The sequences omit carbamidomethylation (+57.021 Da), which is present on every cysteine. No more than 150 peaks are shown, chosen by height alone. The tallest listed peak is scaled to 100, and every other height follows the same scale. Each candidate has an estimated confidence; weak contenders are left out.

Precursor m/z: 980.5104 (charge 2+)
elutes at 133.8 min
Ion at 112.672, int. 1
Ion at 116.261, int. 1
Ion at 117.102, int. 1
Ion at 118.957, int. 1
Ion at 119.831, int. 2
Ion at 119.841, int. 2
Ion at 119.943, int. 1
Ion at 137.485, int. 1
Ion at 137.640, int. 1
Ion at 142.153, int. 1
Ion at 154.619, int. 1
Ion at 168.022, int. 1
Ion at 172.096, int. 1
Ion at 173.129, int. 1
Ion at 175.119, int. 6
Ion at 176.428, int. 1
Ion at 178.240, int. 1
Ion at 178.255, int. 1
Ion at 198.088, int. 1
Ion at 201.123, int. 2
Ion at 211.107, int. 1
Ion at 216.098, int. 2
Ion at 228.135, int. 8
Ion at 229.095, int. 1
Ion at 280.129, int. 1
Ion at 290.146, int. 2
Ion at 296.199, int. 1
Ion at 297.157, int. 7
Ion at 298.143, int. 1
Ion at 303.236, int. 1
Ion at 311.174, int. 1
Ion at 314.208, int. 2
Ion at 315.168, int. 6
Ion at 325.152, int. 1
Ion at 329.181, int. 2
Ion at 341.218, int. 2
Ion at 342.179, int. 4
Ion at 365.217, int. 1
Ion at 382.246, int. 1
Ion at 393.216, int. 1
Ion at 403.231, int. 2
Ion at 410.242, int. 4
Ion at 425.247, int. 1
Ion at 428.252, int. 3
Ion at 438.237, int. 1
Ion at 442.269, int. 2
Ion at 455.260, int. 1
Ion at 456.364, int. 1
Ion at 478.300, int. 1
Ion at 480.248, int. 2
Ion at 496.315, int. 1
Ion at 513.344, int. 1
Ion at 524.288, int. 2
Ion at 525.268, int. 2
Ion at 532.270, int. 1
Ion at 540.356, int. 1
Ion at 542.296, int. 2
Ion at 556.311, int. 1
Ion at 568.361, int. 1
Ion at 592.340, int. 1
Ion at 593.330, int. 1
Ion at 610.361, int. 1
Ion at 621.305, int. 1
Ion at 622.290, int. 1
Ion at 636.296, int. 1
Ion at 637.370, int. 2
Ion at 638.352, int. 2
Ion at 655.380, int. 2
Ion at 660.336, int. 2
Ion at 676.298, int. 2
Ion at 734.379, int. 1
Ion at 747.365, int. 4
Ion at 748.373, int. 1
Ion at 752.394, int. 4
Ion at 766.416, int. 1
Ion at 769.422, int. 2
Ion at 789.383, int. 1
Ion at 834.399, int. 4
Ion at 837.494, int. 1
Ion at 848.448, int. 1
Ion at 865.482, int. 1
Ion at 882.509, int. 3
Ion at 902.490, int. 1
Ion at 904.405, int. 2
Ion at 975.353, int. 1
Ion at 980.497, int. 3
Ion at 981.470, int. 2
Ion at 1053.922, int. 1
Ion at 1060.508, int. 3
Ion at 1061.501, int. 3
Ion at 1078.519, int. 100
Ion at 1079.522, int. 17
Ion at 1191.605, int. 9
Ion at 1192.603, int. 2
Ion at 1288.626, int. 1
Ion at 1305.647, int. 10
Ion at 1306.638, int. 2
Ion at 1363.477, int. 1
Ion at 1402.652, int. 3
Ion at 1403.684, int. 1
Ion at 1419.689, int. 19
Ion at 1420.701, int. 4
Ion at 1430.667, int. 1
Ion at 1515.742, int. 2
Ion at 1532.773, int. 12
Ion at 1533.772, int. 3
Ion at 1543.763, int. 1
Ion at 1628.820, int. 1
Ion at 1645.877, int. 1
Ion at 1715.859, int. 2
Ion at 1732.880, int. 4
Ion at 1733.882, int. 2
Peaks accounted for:
internal SL-CO	173.129
y1	175.119
internal QS-H2O	198.088
internal SL	201.123
b2-NH3	211.107
internal QS	216.098
b2	228.135
internal NN	229.095
y2	290.146
internal SLL-H2O	296.199
b3-H2O	297.157
b3-NH3	298.143
internal QSL-H2O	311.174
internal SLL	314.208
b3	315.168
internal QSL	329.181
internal LLN	341.218
internal LNN	342.179
y3	403.231
b4-H2O	410.242
b4	428.252
internal QSLL	442.269
internal LLNN	455.260
y4	532.270
b6-H2O	637.370
b6-NH3	638.352
b6	655.380
y5	660.336
internal PFSSQE	676.298
y6	747.365
y6 iso1	748.373
b7-NH3	752.394
b7	769.422
y7	834.399
b8-NH3	865.482
b8	882.509
y9-H2O	1060.508
y9-NH3	1061.501
y9	1078.519
y9 iso1	1079.522
y10	1191.605
y10 iso1	1192.603
y11-NH3	1288.626
y11	1305.647
y12-NH3	1402.652
y12	1419.689
y12 iso1	1420.701
y13-NH3	1515.742
y13	1532.773
y13 iso1	1533.772
y14-NH3	1628.820
y15-NH3	1715.859
y15	1732.880
y15 iso1	1733.882
Candidates:
1. VQSLLNNIPFSSQEIDR, 99%
Mods: none
Formula: C85H138N24O29
Monoisotopic mass: 1959.0062 Da
Matched intensity: 82%
Backbone bonds with an ion: 14 of 16
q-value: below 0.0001
Source protein: Vitellogenin-6 (vit-6, P18948)
Residues: 663-679
Taxon: Caenorhabditis elegans

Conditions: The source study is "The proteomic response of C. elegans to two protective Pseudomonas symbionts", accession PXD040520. The sample under study is from Caenorhabditis elegans. The study asks how two protective Pseudomonas isolates from the natural C. elegans microbiota change the host proteome. Wild-type worms were raised on peptone-free medium plates with lawns of P. lurida MYb11, P. fluorescens MYb115 or the control E. coli OP50, and were harvested as young adults, with four biological replicates per diet. Conditions of this sample: material: whole body; genotype: wild type; treatment: Pseudomonas lurida MYb11; time: 12 h post L4 (young adult); medium: peptone-free medium plates. Digestion: trypsin. MS2 spectra: HCD, acquired on Orbitrap Fusion Lumos.